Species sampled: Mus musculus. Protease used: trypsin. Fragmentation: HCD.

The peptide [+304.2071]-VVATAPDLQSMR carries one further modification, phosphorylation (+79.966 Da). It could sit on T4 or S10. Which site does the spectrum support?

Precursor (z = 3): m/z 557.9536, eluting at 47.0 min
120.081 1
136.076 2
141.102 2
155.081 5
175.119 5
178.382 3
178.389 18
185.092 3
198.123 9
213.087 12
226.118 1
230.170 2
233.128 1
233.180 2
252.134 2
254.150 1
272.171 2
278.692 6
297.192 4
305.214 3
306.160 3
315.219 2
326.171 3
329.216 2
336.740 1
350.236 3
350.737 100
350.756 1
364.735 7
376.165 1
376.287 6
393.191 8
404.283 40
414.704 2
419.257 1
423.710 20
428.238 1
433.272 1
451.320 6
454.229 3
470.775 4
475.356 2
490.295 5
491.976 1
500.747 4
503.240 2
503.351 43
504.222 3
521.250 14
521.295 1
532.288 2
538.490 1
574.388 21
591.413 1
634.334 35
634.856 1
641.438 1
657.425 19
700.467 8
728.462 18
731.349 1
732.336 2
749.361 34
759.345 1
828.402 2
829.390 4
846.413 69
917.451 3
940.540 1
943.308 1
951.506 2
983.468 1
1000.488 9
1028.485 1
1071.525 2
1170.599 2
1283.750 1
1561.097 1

Evidence: y5 at 634.334, y6 at 749.361 and y7 at 846.413. Fits T4. Does not fit S10. The site is T4, that is, [+304.2071]-VVAT[+79.9663]APDLQSMR.

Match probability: 99%
Assigned peaks: 175.12 (y1), 306.16 (y2), 393.19 (y3), 521.25 (y4), 634.33 (y5), 749.36 (y6), 846.41 (y7), 423.71 (y7²⁺), 917.45 (y8), 404.28 (b1), 503.35 (b2), 574.39 (b3), 376.17 (y3-NH3), 503.24 (y4-H2O), 504.22 (y4-NH3), 731.35 (y6-H2O), 732.34 (y6-NH3), 828.40 (y7-H2O), 829.39 (y7-NH3), 414.70 (y7-H2O²⁺), 1000.49 (y9-H3PO4), 500.75 (y9-H3PO4²⁺), 1071.53 (y10-H3PO4), 1170.60 (y11-H3PO4), 657.43 (b4-H3PO4), 728.46 (b5-H3PO4), 940.54 (b7-H3PO4), 376.29 (a1), 475.36 (a2), 185.09 (internal-PD-CO), 213.09 (internal-PD), 326.17 (internal-PDL), 454.23 (internal-PDLQ), 305.21 (tag ion)